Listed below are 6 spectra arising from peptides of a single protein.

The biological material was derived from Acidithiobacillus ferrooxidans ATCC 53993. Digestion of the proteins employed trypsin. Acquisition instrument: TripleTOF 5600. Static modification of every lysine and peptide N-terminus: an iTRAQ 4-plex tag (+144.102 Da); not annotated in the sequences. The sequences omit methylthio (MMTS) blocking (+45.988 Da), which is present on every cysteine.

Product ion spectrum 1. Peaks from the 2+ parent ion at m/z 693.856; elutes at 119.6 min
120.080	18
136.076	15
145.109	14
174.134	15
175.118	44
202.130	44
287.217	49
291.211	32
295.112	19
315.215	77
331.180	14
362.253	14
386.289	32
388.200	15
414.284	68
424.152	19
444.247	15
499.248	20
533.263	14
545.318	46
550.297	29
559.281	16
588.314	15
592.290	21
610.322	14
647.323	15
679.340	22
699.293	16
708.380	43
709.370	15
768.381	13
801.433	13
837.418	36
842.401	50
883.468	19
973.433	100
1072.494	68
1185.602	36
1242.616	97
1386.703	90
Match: GIVMYEFLDR 99%
Fragment ions: 120.080 -> imm(F) | 136.076 -> imm(Y) | 145.109 -> cleaved tag | 174.134 -> a1 | 175.118 -> y1 | 202.130 -> b1 | 287.217 -> a2 | 295.112 -> int MY | 315.215 -> b2 | 386.289 -> a3 | 414.284 -> b3 | 424.152 -> int MYE | 533.263 -> y4-NH3 | 545.318 -> b4 | 550.297 -> y4 | 679.340 -> y5 | 708.380 -> b5 | 837.418 -> b6 | 842.401 -> y6 | 973.433 -> y7 | 1072.494 -> y8 | 1185.602 -> y9

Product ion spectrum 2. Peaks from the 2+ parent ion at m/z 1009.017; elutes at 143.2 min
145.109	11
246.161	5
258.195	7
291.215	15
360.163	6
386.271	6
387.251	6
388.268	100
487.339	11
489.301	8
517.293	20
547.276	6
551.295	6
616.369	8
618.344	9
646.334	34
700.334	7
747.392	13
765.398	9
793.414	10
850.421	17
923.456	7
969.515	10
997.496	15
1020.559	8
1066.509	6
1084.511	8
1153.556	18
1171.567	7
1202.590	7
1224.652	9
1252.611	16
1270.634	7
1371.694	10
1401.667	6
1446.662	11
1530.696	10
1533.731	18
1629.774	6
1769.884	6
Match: LMQEFGFSSVMEVPK 99%
Fragment ions: 145.109 -> cleaved tag | 258.195 -> b1 | 291.215 -> y1 | 388.268 -> y2 | 487.339 -> y3 | 489.301 -> a3 | 517.293 -> b3 | 616.369 -> y4 | 618.344 -> a4 | 646.334 -> b4 | 793.414 -> b5 | 850.421 -> b6 | 997.496 -> b7 | 1020.559 -> y8 | 1066.509 -> b8-H2O | 1084.511 -> b8 | 1153.556 -> b9-H2O | 1171.567 -> b9 | 1224.652 -> y10 | 1252.611 -> b10-H2O | 1270.634 -> b10 | 1371.694 -> y11 | 1401.667 -> b11 | 1530.696 -> b12 | 1629.774 -> b13

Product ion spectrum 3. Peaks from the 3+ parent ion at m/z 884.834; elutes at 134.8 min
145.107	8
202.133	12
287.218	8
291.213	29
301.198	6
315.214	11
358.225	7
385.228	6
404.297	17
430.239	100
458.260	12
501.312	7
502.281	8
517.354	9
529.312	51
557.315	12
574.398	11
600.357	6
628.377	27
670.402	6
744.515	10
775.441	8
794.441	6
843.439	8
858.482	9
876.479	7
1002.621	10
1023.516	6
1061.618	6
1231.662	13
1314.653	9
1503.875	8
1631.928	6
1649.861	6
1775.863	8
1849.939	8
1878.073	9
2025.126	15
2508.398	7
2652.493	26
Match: GLDVVFTTTAKNDEEGLGLLK 99%
Fragment ions: 202.133 -> b1 | 287.218 -> a2 | 291.213 -> y1 | 315.214 -> b2 | 404.297 -> y2 | 430.239 -> b3 | 501.312 -> a4 | 529.312 -> b4 | 574.398 -> y4 | 628.377 -> b5 | 744.515 -> y6 | 775.441 -> b6 | 858.482 -> b7-H2O | 876.479 -> b7 | 1231.662 -> y10 | 1503.875 -> y11 | 1878.073 -> y15 | 2025.126 -> y16

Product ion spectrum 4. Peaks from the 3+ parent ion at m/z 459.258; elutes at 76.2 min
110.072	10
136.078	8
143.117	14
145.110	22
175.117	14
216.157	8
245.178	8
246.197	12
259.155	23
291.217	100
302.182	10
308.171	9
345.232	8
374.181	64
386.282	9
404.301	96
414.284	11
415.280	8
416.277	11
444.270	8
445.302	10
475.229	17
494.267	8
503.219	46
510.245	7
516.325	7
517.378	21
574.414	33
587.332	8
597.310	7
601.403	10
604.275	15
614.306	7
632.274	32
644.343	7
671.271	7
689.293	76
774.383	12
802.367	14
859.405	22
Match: NDEEGLGLLK 99%
Fragment ions: 145.110 -> cleaved tag | 259.155 -> b1 | 291.217 -> y1 | 374.181 -> b2 | 404.301 -> y2 | 475.229 -> a3 | 503.219 -> b3 | 517.378 -> y3 | 574.414 -> y4 | 604.275 -> a4 | 632.274 -> b4 | 671.271 -> b5-H2O | 689.293 -> b5 | 774.383 -> a6 | 802.367 -> b6 | 859.405 -> b7

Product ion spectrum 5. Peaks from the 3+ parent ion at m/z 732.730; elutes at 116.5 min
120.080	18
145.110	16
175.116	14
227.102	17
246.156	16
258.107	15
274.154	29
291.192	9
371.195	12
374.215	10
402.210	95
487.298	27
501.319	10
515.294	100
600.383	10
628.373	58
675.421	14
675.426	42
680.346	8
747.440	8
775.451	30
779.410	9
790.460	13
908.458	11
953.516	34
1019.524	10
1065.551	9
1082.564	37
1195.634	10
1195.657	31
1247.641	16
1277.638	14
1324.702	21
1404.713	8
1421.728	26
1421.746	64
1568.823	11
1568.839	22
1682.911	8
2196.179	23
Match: EQIIFPEIEYDKIDR 99%
Fragment ions: 120.080 -> imm(F) | 145.110 -> cleaved tag | 175.116 -> y1 | 227.102 -> int PE | 246.156 -> a1 | 274.154 -> b1 | 374.215 -> a2 | 402.210 -> b2 | 487.298 -> a3 | 501.319 -> int DKI | 515.294 -> b3 | 600.383 -> a4 | 628.373 -> b4 | 675.426 -> y4 | 775.451 -> b5 | 790.460 -> y5 | 953.516 -> y6 | 1065.551 -> y7-NH3 | 1082.564 -> y7 | 1195.634 -> y8 | 1324.702 -> y9 | 1404.713 -> y10-NH3 | 1421.746 -> y10 | 1568.823 -> y11 | 2196.179 -> precursor

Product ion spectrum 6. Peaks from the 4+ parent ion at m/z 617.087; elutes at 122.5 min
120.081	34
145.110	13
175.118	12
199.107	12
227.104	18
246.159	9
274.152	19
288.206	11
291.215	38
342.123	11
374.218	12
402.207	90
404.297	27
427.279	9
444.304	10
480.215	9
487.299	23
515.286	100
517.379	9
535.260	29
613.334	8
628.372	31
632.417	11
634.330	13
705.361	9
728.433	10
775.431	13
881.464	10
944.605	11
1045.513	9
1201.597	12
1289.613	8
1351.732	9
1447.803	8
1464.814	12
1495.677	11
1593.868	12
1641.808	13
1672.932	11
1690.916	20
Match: EQIIFPEIEYDKIDRLR 99%
Fragment ions: 120.081 -> imm(F) | 145.110 -> cleaved tag | 175.118 -> y1 | 199.107 -> int PE-CO | 227.104 -> int PE | 246.159 -> a1 | 274.152 -> b1 | 288.206 -> y2 | 374.218 -> a2 | 402.207 -> b2 | 427.279 -> y3-NH3 | 444.304 -> y3 | 487.299 -> a3 | 515.286 -> b3 | 613.334 -> y13+++ | 628.372 -> b4 | 775.431 -> b5 | 944.605 -> y6 | 1351.732 -> y9 | 1447.803 -> y10-NH3 | 1464.814 -> y10 | 1593.868 -> y11 | 1672.932 -> y12-H2O | 1690.916 -> y12

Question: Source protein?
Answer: Large ribosomal subunit protein uL5 (rplE, A0A2W1K7E4).

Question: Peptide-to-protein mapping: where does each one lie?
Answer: LMQEFGFSSVMEVPK (17-31), GIVMYEFLDR (94-103), EQIIFPEIEYDKIDR (135-149), EQIIFPEIEYDKIDRLR (135-151), GLDVVFTTTAKNDEEGLGLLK (152-172), NDEEGLGLLK (163-172).

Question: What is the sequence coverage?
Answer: They account for 63 of the protein's 180 residues (35%).